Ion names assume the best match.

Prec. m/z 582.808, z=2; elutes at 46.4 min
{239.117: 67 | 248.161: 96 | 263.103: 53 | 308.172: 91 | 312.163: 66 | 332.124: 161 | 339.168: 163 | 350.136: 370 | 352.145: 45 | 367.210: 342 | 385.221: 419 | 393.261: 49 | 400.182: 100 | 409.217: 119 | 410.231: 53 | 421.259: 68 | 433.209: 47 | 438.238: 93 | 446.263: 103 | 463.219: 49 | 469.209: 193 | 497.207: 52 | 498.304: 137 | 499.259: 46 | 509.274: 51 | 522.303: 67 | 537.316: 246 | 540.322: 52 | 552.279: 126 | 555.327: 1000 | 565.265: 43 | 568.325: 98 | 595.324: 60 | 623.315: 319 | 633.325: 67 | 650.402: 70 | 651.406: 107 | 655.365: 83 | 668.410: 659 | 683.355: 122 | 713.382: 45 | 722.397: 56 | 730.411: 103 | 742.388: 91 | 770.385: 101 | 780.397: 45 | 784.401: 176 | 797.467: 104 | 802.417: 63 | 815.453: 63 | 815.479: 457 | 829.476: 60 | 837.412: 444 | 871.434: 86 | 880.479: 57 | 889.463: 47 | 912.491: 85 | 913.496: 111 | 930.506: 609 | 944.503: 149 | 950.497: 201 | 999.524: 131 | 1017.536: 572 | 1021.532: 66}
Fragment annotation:
248.161,y_2 +TK
385.221,y_3 +H
498.304,y_4 +L
555.327,y_5 +G
668.410,y_6 +L
815.479,y_7 +F
930.506,y_8 +D
1017.536,y_9 +S
509.274,y_9++
350.136,b_3 +FSD
497.207,b_4 +F
780.397,b_7 +LGL
367.210,y_3-H2O
537.316,y_5-H2O
650.402,y_6-H2O
797.467,y_7-H2O
912.491,y_8-H2O
999.524,y_9-H2O
332.124,b_3-H2O
469.209,a_4
239.117,int(HT)
263.103,int(DF)
308.172,int(GLH)
421.259,int(LGLH)
433.209,int(DFLG)
463.219,int(SDFL)
Peptide matches:
#1 FSDFLGLHTK (prob. 0.99)
Modifications: none
Elemental formula: C55H81N13O15
Bonds covered: 8 of 9

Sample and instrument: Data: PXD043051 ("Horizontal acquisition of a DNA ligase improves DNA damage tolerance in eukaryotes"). The analysed material came from Adineta vaga. Sample details: material: whole animal soluble protein extract. Digestion: trypsin. For these measurements the instrument was timsTOF Pro.